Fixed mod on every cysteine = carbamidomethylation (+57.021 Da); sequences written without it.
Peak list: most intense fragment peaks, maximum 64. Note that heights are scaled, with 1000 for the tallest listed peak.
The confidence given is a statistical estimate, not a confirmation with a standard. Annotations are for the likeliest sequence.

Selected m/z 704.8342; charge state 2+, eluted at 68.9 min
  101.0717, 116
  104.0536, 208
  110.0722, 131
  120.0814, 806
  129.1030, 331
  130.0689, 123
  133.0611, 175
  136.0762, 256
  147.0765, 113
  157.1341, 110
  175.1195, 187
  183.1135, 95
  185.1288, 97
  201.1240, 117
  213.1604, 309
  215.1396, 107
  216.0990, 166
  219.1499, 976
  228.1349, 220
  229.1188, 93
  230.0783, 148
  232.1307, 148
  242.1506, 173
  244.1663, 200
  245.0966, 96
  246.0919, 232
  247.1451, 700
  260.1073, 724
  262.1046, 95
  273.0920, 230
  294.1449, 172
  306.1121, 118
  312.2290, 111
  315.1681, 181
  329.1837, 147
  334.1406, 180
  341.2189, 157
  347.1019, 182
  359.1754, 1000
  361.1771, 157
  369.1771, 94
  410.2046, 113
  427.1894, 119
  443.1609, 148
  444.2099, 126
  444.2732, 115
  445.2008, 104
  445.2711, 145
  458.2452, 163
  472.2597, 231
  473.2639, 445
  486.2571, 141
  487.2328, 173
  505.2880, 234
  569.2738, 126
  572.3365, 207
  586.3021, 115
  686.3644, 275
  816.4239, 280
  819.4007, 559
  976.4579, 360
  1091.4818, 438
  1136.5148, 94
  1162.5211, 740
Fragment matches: y1 175.12, y7 816.42, y8 976.46, y9 1091.48, y10 1162.52, b2 247.15, a2 219.15, FAD internal 334.14, ADC internal 347.10, F immonium 120.08
Best hit: VFADCLPNSTER
Probability correct: 90%
Mods: only the fixed ones
Molecular formula: C59H93N17O21S
Monoisotopic mass: 1407.6453 Da
Error: +6.1 ppm
Matched intensity: 31%
Cleavages seen: 5 of 11
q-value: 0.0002
Protein match: K Homology domain-containing protein (NEMVEDRAFT_v1g170326, A7SGC0)
Position in protein: 160-171
Residues the ladder does not order: V1-F2, L6-E11

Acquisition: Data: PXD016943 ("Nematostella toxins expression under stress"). Taxon: Nematostella vectensis. Sample details: material: whole polyps (3 females pooled); strain: North Carolina population; treatment: control (20 °C, normal conditions). The protein sample was treated with trypsin for digestion. The spectra come from Q Exactive, and fragmentation was by HCD.